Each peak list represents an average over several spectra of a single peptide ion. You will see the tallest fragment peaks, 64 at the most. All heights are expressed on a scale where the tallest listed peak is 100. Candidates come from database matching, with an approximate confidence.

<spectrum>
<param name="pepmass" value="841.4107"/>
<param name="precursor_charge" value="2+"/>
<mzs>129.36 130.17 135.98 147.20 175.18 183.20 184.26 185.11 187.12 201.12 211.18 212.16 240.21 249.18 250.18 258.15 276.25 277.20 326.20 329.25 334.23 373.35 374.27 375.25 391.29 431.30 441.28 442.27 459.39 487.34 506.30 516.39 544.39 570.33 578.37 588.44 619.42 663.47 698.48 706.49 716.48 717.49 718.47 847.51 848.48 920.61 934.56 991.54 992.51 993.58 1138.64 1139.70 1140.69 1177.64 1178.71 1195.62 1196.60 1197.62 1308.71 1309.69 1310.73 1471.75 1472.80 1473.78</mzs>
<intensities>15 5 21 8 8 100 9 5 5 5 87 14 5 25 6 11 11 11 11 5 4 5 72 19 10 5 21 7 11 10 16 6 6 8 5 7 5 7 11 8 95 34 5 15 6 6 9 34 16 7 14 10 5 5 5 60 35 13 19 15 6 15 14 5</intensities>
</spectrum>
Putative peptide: PIYIGFGSMPLDDEK, confident
Mods: none
Formula: C77H116N16O24S
Monoisotopic mass: 1680.8069 Da
Matched intensity: 75%
Backbone bonds with an ion: 13 of 14
Annotation: y1 147.20 | a2 183.20 | b2 211.18 | y2-H2O 258.15 | y2 276.25 | y3-H2O 373.35 | b3 374.27 | b3 isotope 375.25 | y3 391.29 | a4 459.39 | b4 487.34 | y4 506.30 | a5 516.39 | b5 544.39 | y5 619.42 | a6 663.47 | y6-H2O 698.48 | y6 716.48 | y6 isotope 717.49 | y7 847.51 | y7 isotope 848.48 | y8 934.56 | y9 991.54 | y9 isotope 992.51 | y10 1138.64 | y10 isotope 1139.70 | y11-H2O 1177.64 | y11-NH3 1178.71 | y11 1195.62 | y11 isotope 1196.60 | y12 1308.71 | y12 isotope 1309.69 | y13 1471.75 | y13 isotope 1472.80

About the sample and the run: The sample is from Zea mays. Fragmentation by HCD. Fragments were measured at unit resolution, so match them within 0.5 m/z.